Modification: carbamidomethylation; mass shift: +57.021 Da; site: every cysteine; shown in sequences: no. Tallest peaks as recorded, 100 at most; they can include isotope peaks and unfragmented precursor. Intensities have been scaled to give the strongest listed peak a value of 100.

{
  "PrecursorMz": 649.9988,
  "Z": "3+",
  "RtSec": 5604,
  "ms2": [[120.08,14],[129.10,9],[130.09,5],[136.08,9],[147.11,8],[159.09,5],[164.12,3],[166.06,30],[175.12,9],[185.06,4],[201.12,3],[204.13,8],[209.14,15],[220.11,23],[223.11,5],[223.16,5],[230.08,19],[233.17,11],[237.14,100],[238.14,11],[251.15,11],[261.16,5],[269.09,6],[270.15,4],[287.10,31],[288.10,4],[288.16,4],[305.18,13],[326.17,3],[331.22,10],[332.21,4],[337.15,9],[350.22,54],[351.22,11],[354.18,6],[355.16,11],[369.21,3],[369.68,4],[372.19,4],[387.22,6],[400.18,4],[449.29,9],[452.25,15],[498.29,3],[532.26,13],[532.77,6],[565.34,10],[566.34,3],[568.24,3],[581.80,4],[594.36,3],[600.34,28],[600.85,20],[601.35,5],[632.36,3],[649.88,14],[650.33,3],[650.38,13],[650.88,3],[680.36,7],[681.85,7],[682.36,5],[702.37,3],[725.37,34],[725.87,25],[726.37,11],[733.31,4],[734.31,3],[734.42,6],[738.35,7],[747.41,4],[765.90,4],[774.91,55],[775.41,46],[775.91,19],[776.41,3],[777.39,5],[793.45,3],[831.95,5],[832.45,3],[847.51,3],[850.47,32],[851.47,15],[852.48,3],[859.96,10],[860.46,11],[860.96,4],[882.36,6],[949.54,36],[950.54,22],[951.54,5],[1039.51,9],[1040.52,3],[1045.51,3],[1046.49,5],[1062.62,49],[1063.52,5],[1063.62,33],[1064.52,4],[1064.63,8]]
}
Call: DNGIVSSLVPLDYEDRR, probability 99%
Formula: C83H134N24O30 | Mass error: +2.5 ppm | Intensity explained: 34% | Bonds covered: 10 of 16 | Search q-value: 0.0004 | Neutral mass: 1946.975 Da | Residues the ladder does not order: D1-N2, S7-L8, P10-D12, Y13-D15
Ion assignments:
175.12	y1
331.22	y2
738.35	y5
369.68	y5²⁺
1063.52	y8
532.26	y8²⁺
581.80	y9²⁺
681.85	y11²⁺
725.37	y12²⁺
774.91	y13²⁺
859.96	y15²⁺
230.08	b2
287.10	b3
400.18	b4
1045.51	y8-H2O
1046.49	y8-NH3
765.90	y13-H2O²⁺
269.09	b3-H2O
372.19	a4
270.15	int SSL-H2O
288.16	int SSL
326.17	int PLD
387.22	int IVSS
733.31	int PLDYED
136.08	imm Y
288.10	b3 13C
532.77	y8²⁺ 13C
682.36	y11²⁺ 13C
725.87	y12²⁺ 13C
726.37	y12²⁺ 13C2
734.31	int PLDYED 13C
775.41	y13²⁺ 13C
775.91	y13²⁺ 13C2
776.41	y13²⁺ 13C3
860.46	y15²⁺ 13C
860.96	y15²⁺ 13C2
1064.52	y8 13C

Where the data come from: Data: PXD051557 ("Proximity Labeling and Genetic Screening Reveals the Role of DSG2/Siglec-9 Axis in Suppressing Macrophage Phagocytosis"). The specimen is from Homo sapiens. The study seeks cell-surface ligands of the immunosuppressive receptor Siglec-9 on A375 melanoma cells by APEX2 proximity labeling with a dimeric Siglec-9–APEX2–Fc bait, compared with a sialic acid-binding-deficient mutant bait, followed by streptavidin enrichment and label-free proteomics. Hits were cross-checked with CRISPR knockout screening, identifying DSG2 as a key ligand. Conditions of this sample: strain: A375 melanoma cell line; material: cells; extract: streptavidin enrichment of biotinylated proteins. Proteins were cut into peptides with trypsin. Mass spectrometer: Q Exactive. Fragmentation method: HCD.